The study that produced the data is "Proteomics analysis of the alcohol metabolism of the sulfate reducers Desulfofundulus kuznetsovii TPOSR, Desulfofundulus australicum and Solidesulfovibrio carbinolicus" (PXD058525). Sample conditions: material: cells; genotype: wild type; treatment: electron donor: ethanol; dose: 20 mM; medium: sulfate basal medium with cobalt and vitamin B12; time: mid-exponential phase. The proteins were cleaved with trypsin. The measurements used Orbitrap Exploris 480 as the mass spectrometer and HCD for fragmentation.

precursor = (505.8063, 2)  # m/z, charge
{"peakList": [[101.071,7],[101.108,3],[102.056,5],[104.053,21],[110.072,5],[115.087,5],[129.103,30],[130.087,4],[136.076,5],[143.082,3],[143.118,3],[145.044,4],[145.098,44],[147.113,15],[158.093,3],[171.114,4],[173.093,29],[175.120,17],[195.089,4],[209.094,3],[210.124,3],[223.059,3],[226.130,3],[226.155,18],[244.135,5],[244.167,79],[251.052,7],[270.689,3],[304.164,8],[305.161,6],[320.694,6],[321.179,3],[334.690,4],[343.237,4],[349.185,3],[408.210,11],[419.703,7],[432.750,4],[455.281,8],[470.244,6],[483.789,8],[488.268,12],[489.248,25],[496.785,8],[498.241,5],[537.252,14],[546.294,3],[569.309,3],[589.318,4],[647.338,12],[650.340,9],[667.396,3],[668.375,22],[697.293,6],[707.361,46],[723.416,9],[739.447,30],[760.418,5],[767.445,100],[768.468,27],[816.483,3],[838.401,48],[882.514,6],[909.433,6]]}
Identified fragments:
  147.113 y1
  244.167 y2
  343.237 y3
  455.281 y8²⁺
  470.244 b4
  569.309 b5
  668.375 b6
  334.690 b6²⁺
  767.445 b7
  432.750 b8²⁺
  129.103 y1-H2O
  130.087 y1-NH3
  226.155 y2-H2O
  171.114 a2
  739.447 a7
  101.108 imm(K)
Proposed sequence: TPDRVVVPK
Estimated confidence: almost certain
PTMs: none
Chemical formula: C45H79N13O13
Calculated monoisotopic mass: 1009.5920 Da
Precursor mass error: +5.9 ppm
Share of listed intensity explained: 41%
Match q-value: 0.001
Source protein: WbqC family protein (C3Y92_20085, A0A4P6HQJ1)
Precursor neutral mass: 1009.598 Da
Likely also present: TAMGIESSSK [z=2] - b2 173.093, y3 321.179, y4 408.210, y5 537.252, y6 650.340, y7 707.361, y8 838.401, y9 909.433